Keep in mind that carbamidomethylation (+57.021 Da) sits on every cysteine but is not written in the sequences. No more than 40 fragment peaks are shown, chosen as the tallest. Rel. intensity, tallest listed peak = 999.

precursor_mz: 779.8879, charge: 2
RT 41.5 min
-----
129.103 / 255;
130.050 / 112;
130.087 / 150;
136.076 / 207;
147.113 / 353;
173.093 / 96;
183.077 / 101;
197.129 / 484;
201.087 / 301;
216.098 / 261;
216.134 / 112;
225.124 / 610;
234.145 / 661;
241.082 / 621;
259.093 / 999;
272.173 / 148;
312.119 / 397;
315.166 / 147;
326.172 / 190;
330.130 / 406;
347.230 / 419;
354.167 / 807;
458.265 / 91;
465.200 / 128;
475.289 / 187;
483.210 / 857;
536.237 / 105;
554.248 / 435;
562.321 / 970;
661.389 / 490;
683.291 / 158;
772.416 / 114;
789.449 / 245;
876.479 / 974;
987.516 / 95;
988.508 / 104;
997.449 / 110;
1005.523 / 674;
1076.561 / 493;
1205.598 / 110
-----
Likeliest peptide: [-17.0265]-QLEEAESQVSQLSK - 99%
Mods: cyclisation to pyroglutamate on the N-terminus; Molecular formula: C65H107N17O27; Calculated monoisotopic mass: 1557.7522 Da; Mass error: +5.8 ppm; Intensity explained: 96%
Ion assignments: y1 +K = 147.113; y2 +S = 234.145; y3 +L = 347.230; y4 +Q = 475.289; y5 +S = 562.321; y6 +V = 661.389; y7 +Q = 789.449; y8 +S = 876.479; y9 +E = 1005.523; y10 +A = 1076.561; y11 +E = 1205.598; b2 +[-17.0265]-QL = 225.124; b3 +E = 354.167; b4 +E = 483.210; b5 +A = 554.248; b6 +E = 683.291; b9 +SQV = 997.449; y1-H2O = 129.103; y1-NH3 = 130.087; y2-H2O = 216.134; y4-NH3 = 458.265; y7-NH3 = 772.416; y9-H2O = 987.516; b4-H2O = 465.200; b5-H2O = 536.237; a2 = 197.129; a3 = 326.172; internal EA-CO = 173.093; internal EA-H2O = 183.077; internal EA = 201.087; internal SQ = 216.098; internal EE-H2O = 241.082; internal EE = 259.093; internal EEA-H2O = 312.119; internal SQV = 315.166; internal EEA = 330.130

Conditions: Conditions of this sample: material: dried whole insect powder. Digested with trypsin. Spectra from Q Exactive HF.